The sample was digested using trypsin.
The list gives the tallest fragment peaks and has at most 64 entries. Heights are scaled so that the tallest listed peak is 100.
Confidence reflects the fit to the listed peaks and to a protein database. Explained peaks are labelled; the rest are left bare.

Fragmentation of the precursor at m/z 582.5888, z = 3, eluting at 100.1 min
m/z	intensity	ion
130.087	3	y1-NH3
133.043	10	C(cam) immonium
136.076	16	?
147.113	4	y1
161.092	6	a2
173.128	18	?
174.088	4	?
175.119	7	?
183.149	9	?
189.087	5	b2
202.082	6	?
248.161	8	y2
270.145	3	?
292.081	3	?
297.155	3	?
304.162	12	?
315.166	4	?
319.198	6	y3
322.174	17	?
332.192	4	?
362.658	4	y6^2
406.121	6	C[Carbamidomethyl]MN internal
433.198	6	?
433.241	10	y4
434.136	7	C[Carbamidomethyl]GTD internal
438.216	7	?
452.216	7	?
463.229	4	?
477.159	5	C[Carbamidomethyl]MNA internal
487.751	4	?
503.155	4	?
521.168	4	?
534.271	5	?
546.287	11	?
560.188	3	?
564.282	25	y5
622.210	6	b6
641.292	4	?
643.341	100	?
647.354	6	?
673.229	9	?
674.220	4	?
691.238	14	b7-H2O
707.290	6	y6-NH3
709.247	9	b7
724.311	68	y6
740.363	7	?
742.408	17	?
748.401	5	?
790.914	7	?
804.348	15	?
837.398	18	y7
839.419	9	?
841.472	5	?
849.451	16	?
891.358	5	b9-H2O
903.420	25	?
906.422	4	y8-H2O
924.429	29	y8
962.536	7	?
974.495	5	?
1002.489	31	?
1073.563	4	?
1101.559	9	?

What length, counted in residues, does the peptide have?
A total of 16 residues.

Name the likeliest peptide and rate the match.
TSC[Carbamidomethyl]GTDSLSLC[Carbamidomethyl]MNATK
Assignment confidence: 0.98
Looks chimeric with: YPEREEVVVPIEER (3+), giving y1 175.119, y2 304.162, y4 546.287, y5 643.341, y6 742.408, b6 804.348, b7 903.420, b8 1002.489, b9 1101.559